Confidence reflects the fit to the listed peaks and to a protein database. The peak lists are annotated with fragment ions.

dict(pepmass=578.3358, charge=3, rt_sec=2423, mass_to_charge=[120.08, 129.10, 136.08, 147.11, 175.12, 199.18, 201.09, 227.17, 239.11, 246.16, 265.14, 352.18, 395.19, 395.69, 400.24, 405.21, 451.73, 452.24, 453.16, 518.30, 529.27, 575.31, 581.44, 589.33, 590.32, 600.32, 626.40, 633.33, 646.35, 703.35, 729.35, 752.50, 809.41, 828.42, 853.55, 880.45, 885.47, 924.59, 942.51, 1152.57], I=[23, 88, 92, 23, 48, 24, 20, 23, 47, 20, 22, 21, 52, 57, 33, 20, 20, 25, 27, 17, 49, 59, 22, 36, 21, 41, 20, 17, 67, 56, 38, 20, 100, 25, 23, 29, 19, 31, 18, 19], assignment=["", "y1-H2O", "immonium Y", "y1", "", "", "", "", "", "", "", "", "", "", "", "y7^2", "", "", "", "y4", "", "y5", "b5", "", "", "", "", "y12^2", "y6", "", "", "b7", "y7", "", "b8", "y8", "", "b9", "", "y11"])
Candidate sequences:
- KLILIGNTAYAGENKK - 0.99
Mods: none; Chemical formula: C78H133N21O23; Precursor mass error: -1.6 ppm; Intensity explained: 44%; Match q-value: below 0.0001; Protein match: Phosphoenolpyruvate carboxykinase (ATP) (pckA, A1B5Z2); Species: Paracoccus denitrificans; Measured neutral mass: 1731.986 Da

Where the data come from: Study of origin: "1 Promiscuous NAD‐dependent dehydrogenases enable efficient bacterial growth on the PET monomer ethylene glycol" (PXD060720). Taxonomy: Paracoccus denitrificans SD1. Sample conditions: material: cells. The peptides result from digestion with trypsin. Fragment spectra were generated by HCD and measured on Orbitrap Exploris 480.